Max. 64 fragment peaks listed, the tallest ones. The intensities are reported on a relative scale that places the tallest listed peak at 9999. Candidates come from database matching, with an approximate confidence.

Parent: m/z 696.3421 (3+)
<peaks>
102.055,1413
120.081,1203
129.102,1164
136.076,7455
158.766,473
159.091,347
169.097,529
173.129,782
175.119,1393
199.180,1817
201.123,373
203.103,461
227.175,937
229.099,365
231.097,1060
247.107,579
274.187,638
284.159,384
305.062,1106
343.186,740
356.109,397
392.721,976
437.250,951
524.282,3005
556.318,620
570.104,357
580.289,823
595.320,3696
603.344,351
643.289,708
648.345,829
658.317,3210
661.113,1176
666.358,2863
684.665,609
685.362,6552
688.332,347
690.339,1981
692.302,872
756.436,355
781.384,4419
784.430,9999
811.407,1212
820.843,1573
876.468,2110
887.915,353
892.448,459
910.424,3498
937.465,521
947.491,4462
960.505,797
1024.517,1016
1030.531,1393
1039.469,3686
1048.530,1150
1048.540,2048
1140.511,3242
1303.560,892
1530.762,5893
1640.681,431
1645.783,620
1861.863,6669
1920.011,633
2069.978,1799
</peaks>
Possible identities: {"RGAISAEVYTEEDAASYVR": "confident"}
Modified residues: none
Chemical formula: C89H139N25O33
Monoisotopic mass: 2085.9967 Da
Mass error: +3.7 ppm
Explained intensity: 62%
Backbone bonds with an ion: 13 of 18
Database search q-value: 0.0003
Organism: Homo sapiens
Measured neutral mass: 2086.004 Da
Annotated peaks: 784.430 (b_8+), 136.076 (imm. Y), 685.362 (b_7+), 947.491 (b_9+), 781.384 (y_7+), 595.320 (y_5+), 1039.469 (y_9+), 910.424 (y_8+), 1140.511 (y_10+), 524.282 (y_4+), 666.358 (y_6+), 1048.540 (b_10+), 690.339 (prec-H2O+++), 102.055 (imm. E), 175.119 (y_1+), 1030.531 (b_10-H2O+), 231.097 (TE internal), 392.721 (b_8++), 437.250 (y_3+), 648.345 (y_6-H2O+), 580.289 (b_11-H2O++), 173.129 (IS-CO internal), 343.186 (b_7++), 643.289 (y_11-H2O++), 274.187 (y_2+), 556.318 (b_6+), 203.103 (TE-CO internal), 201.123 (IS internal), 756.436 (a_8+)

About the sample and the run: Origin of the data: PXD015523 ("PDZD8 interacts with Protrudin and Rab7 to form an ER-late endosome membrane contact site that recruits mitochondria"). Species of origin: Homo sapiens. DSP-crosslinked HCT116 lysates; antibody pull-down on protein G magnetic beads, on-column trypsin digestion, C18 StageTips; 50 cm PepMap column, 140 min gradient, Q Exactive Plus, data-dependent top-10 HCD; MaxQuant/Andromeda peak lists. Recorded for this sample: strain: HCT116; material: cells; treatment: DSP crosslinking; extract: immunoprecipitation, on-bead tryptic digest. Protein cleavage by trypsin. The instrument in this experiment was Q Exactive Plus. These are deconvoluted peaks, so an ion of higher charge, the precursor included, can appear at its 1+ m/z.